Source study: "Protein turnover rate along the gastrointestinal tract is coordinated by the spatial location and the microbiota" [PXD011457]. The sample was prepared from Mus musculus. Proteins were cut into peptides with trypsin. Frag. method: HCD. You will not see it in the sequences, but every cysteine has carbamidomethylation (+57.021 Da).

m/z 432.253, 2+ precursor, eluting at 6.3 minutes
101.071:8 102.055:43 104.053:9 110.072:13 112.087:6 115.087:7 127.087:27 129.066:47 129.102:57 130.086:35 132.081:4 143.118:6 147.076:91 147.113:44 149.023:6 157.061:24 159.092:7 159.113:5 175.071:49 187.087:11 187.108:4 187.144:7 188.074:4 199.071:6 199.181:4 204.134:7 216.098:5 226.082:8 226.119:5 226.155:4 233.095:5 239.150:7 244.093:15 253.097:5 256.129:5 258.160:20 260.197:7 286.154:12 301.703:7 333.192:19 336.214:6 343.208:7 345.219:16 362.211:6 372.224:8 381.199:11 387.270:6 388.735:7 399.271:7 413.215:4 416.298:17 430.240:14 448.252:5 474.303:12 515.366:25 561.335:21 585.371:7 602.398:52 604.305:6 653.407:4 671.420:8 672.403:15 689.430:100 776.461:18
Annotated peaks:
ion	m/z
y1 +K	147.113
y2 +I	260.197
y3 +R	416.298
y4 +V	515.366
y5 +S	602.398
y5^2+	301.703
y6 +S	689.430
y6^2+	345.219
y7 +S	776.461
y7^2+	388.735
b2 +SS	175.071
b6	604.305
y1-H2O	129.102
y1-NH3	130.086
y3-NH3	399.271
y5-NH3	585.371
y6-H2O	671.420
y6-NH3	672.403
y6-H2O^2+	336.214
b2-H2O	157.061
b3-H2O	244.093
a2	147.076
int(SV-CO)	159.113
int(SV)	187.108
int(SVR)	343.208
int(SSVR)	430.240
imm R-NH3	112.087
Proposed peptide: SSSSVRIK
Estimated probability: 0.99
Alternative assignments: none found
Mods: none
Formula: C35H66N12O13
Matched intensity: 63%
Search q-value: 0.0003
Residues the ladder does not order: none